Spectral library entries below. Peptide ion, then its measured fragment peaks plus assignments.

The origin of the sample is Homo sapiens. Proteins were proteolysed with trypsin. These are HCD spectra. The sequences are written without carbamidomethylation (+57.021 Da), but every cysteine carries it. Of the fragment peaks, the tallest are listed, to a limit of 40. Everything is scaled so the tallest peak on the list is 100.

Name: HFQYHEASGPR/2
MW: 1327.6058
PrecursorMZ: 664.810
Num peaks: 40
110.072 74 imm(H)
120.081 6 imm(F)
130.098 27
138.066 5
171.113 5
175.119 5 y1
257.140 52 a2
276.135 9 internal FQ
285.135 88 b2
329.193 6 y3
377.187 5 y7++
395.182 35 b3-H2O
413.192 14 b3
416.225 4 y4
458.718 5 y8++
487.263 15 y5
496.753 4
513.743 4 y9-H2O++
514.238 5 y9-NH3++
548.262 5 a4
576.255 14 b4
596.280 55 y10++
599.287 7
616.305 17 y6
624.310 9
647.288 10
647.794 11
655.804 18 prec-H2O++
656.307 40
656.796 8
713.315 4 b5
753.363 46 y7
842.361 4 b6
858.429 4
916.428 60 y8
973.455 5
1026.476 6 y9-H2O
1027.459 13 y9-NH3
1044.486 100 y9
1191.555 37 y10
Match probability: 0.99